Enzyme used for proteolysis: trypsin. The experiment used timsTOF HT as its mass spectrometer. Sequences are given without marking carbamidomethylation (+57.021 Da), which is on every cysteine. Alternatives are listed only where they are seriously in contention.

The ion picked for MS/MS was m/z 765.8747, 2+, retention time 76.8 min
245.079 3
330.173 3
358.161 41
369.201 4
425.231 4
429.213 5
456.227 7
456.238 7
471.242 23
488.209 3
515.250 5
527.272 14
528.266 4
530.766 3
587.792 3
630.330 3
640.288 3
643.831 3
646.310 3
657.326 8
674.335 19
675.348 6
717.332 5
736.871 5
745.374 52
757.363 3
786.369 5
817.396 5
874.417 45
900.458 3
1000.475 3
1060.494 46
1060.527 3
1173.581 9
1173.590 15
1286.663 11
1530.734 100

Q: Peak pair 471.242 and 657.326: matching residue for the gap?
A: The peaks are 186.084 apart, matching tryptophan (W) with residue mass 186.079.

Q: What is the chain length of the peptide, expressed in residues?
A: Its length is 13 residues.

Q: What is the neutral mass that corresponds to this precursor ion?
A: Neutral mass = 2 × (m/z − 1.00728) = 1529.735 Da.

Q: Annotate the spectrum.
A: 369.201 = y3; 456.227 = y4; 527.272 = y5; 674.335 = y6; 745.374 = y7; 874.417 = y8; 1060.494 = y9; 1173.581 = y10; 1286.663 = y11; 643.831 = y11(2+); 245.079 = b2; 358.161 = b3; 471.242 = b4; 657.326 = b5; 786.369 = b6; 757.363 = precursor-NH3(2+); 1530.734 = precursor; 429.213 = LWE internal

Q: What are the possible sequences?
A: DEILWEAFASGHR (0.99)

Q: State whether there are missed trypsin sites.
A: Zero missed sites.